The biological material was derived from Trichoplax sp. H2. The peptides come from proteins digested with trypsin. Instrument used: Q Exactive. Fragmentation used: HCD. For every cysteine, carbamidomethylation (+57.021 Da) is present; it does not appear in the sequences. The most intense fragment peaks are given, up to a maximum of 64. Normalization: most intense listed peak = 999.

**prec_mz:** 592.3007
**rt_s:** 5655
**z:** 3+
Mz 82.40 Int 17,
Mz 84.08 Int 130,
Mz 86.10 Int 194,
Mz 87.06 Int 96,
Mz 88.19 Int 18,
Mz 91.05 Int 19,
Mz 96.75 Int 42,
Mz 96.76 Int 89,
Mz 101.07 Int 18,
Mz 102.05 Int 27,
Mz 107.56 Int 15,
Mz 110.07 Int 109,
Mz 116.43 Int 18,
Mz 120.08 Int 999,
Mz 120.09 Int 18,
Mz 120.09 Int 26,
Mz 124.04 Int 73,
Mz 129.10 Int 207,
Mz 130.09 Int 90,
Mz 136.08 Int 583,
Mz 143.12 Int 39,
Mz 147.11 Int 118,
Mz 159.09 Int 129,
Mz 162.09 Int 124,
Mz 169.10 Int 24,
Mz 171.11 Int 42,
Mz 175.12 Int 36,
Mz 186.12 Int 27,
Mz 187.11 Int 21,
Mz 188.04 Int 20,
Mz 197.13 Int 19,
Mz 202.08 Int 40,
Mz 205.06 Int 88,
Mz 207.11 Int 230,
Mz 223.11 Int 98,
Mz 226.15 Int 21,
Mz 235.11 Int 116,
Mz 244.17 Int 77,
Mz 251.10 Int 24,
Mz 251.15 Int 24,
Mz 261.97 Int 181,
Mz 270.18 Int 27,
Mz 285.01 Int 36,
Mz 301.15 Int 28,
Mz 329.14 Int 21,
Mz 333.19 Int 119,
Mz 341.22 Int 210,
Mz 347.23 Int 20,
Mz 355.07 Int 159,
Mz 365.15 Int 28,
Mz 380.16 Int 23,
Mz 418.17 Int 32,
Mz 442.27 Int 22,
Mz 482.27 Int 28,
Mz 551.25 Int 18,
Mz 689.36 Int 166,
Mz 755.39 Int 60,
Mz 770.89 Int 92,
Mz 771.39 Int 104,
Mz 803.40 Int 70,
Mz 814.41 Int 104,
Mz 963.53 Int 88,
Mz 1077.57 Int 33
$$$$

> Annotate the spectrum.
y1 +K 147.11, y2 +P 244.17, y3 +P 341.22, y3^2+ 171.11, y4 +T 442.27, y9 963.53, y9^2+ 482.27, y10 +N 1077.57, y13^2+ +SNV 689.36, y14^2+ +Y 770.89, y15^2+ +S 814.41, b2 +FS 235.11, y1-H2O 129.10, y1-NH3 130.09, y2-H2O 226.15, b3-H2O 380.16, a2 207.11, SN internal 202.08, SY-CO internal 223.11, SY internal 251.10, SNV internal 301.15, YSN internal 365.15, imm(K-NH3) 84.08, imm(N) 87.06, imm(F) 120.08, imm(Y) 136.08, y14^2+ iso1 771.39

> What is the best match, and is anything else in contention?
FSYSNVNPGRPNTPPK
ID confidence: 0.99

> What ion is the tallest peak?
You are looking at imm(F) at m/z 120.08, which corresponds to the immonium ion of phenylalanine.

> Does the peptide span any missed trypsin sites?
None were missed.